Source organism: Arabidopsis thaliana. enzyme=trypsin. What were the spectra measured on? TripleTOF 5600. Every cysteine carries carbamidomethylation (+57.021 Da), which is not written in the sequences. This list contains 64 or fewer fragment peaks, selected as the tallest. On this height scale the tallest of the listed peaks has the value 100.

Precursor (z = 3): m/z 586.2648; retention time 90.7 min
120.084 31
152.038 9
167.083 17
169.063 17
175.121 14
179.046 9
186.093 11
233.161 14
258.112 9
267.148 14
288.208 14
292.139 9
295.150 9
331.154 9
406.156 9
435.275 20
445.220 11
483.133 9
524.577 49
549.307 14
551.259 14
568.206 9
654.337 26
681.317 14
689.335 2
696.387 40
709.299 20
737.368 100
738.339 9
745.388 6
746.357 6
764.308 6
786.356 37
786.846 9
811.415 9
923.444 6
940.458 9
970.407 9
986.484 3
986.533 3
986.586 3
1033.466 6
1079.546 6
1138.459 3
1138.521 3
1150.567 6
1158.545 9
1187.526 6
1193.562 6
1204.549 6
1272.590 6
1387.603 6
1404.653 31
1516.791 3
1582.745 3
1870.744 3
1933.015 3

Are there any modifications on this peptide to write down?
Yes; phosphorylation on S4.

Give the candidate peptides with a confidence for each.
GQPS(+79.97)PNREDFNFLR
Estimated probability: 99%

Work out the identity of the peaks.
y1 175.121 | y2 288.208 | y3 435.275 | y4 549.307 | y5 696.387 | y6 811.415 | y7 940.458 | y10²⁺ 654.337 | y12²⁺ 786.356 | y12³⁺ 524.577 | b2 186.093 | y7-NH3 923.444 | y8-NH3 1079.546 | y9-NH3 1193.562 | y12-H3PO4²⁺ 737.368 | b2-NH3 169.063 | imm. F 120.084 | y12²⁺ iso1 786.846